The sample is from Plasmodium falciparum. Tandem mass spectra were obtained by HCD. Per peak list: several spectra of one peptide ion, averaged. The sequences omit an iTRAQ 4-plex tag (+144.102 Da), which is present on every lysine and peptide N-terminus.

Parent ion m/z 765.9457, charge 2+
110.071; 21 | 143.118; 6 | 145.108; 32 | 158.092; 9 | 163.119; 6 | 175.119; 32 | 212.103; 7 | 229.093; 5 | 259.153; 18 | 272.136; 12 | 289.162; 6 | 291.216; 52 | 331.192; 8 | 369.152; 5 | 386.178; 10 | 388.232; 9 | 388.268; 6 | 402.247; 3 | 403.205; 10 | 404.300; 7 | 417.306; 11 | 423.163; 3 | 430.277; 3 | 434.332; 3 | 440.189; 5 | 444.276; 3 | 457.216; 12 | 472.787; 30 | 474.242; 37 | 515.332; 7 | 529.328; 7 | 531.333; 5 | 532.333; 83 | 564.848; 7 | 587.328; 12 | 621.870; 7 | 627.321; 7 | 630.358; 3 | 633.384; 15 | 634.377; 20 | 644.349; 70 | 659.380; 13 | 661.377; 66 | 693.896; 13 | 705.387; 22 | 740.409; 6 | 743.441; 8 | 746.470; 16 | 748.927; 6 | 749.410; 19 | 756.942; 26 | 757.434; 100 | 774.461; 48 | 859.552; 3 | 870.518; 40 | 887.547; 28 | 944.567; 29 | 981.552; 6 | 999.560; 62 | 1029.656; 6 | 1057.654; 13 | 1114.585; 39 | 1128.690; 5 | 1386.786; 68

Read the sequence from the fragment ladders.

The precursor sits at m/z 765.9457 with charge 2+, so the neutral mass is 1529.877 Da.

y series, C-terminal residue first, counted from water plus a proton (19.018):
y1 175.119: +156.101 = R
y2 289.162: +114.043 = N
y3 403.205: +114.043 = N
y4 474.242: +71.037 = A
y5 587.328: +113.086 = L/I
y6 644.349: +57.021 = G
y7 757.434: +113.085 = L/I
y8 870.518: +113.084 = L/I
y9 999.560: +129.042 = E
y10 1114.585: +115.025 = D
Mass difference, last y ion to MH+: 416.30 = K(+144.10) with the terminal +144.10

The b ions, taken from the N-terminus, build up from a proton (1.007):
b1 417.306: +416.299 = K(+144.10) with the terminal +144.10
b2 532.333: +115.027 = D
b3 661.377: +129.044 = E
b4 774.461: +113.084 = L/I
b5 887.547: +113.086 = L/I
b6 944.567: +57.020 = G
b7 1057.654: +113.087 = L/I
b8 1128.690: +71.036 = A
Step from the final b ion to the whole peptide (MH+ - H2O): 384.18 = residues not identified by this step

KDEILGIANNR is the matched peptide, and its calculated mass is 1529.877 Da. The mass differences alone cannot distinguish L from I.

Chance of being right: 99%
Annotation: y1 (175.12), y2 (289.16), y3 (403.21), y4 (474.24), y5 (587.33), y6 (644.35), y7 (757.43), y8 (870.52), y9 (999.56), y10 (1114.59), b1 (417.31), b2 (532.33), b3 (661.38), b4 (774.46), b5 (887.55), b5^2 (444.28), b6 (944.57), b6^2 (472.79), b7 (1057.65), b7^2 (529.33), b8 (1128.69), b8^2 (564.85), b9^2 (621.87), y1-NH3 (158.09), y2-NH3 (272.14), y3-NH3 (386.18), y4-NH3 (457.22), y6-NH3 (627.32), y7-NH3 (740.41), y9-H2O (981.55), a3 (633.38), a4 (746.47), a5 (859.55), a7 (1029.66), prec-H2O^2 (756.94), int. NN (229.09), tag ion (145.11)